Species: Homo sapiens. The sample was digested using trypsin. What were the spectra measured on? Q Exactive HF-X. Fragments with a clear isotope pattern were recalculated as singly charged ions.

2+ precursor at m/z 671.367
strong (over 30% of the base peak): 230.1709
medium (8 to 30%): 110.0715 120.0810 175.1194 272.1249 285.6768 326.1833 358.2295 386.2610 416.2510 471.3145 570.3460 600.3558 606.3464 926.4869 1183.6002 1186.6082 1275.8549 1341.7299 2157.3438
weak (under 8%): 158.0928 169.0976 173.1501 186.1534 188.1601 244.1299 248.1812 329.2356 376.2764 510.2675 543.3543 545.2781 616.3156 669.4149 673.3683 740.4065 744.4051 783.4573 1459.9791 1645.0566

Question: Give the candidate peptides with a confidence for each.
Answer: (tmt)-WWAASPAPAR, 99%

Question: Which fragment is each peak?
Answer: 158.09 -> y1-NH3, 175.12 -> y1, 230.17 -> intact tag, 326.18 -> y3-NH3, 416.25 -> b1, 673.37 -> b3, 740.41 -> y8, 744.41 -> b4, 926.49 -> y9, 1341.73 -> parent

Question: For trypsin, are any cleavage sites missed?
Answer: Missed cleavages: none.

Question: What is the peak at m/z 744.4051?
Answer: The ion observed at m/z 744.4051 is b4. It represents the first 4 residues (WWAA), charge 1+.

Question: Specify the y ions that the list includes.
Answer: y1, y8 and y9.